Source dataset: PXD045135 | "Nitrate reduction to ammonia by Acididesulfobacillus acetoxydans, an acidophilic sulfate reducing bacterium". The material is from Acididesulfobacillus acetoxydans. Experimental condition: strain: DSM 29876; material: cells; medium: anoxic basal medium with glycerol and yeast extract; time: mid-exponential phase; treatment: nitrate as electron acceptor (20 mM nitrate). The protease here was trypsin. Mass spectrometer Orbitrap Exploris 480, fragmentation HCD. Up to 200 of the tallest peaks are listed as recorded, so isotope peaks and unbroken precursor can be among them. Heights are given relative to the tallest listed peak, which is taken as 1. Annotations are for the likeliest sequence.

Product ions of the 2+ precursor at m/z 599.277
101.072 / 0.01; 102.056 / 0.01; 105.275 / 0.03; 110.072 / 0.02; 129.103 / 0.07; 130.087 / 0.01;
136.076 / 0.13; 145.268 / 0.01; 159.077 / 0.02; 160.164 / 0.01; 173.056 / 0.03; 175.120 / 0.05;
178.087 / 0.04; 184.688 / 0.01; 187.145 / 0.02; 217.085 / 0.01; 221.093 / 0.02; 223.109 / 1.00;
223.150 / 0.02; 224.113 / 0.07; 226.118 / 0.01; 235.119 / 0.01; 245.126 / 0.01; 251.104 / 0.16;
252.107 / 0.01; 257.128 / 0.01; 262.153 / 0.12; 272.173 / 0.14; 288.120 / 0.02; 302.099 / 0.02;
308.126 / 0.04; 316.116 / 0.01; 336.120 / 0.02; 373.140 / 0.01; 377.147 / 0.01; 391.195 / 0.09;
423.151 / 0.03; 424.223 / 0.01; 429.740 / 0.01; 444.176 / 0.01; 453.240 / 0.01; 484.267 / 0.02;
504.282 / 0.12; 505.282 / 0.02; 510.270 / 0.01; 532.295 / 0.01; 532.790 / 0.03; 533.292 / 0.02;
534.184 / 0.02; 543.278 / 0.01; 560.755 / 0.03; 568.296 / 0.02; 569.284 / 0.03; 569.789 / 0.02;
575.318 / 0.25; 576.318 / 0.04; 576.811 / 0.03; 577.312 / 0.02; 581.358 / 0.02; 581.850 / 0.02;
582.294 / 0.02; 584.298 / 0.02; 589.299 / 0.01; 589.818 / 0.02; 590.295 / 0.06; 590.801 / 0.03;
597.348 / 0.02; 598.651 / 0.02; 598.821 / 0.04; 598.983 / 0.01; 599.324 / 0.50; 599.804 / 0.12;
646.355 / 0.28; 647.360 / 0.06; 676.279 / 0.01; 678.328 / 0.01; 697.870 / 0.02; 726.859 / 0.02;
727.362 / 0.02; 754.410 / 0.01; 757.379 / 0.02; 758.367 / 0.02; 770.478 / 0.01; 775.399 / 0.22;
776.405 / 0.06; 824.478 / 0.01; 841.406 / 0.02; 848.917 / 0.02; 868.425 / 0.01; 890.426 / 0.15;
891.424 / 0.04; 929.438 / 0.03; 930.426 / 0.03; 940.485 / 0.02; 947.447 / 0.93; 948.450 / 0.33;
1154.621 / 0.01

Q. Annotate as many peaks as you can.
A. 223.109 [a2], 947.447 [y9], 948.450 [y9 isotope], 646.355 [y6], 575.318 [y5], 775.399 [y7], 251.104 [b2], 890.426 [y8], 136.076 [imm. Y], 262.153 [y2], 504.282 [y4], 391.195 [y3], 224.113 [a2 isotope], 647.360 [y6 isotope], 776.405 [y7 isotope], 175.120 [y1], 576.318 [y5 isotope], 891.424 [y8 isotope], 308.126 [b3], 929.438 [y9-H2O], 423.151 [b4], 173.056 [GD internal], 930.426 [y9-NH3], 534.184 [b5-H2O], 336.120 [YGD internal], 302.099 [GDE internal], 505.282 [y4 isotope], 758.367 [y7-NH3], 221.093 [YG internal], 102.056 [imm. E], 316.116 [DEA internal], 252.107 [b2 isotope], 373.140 [GDEA internal], 245.126 [y2-NH3], 217.085 [ES internal]

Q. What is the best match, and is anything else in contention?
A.
  SYGDEAALESR (99%)

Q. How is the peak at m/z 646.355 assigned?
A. m/z 646.355 corresponds to y6, i.e. the last 6 residues (AALESR), charge 1+.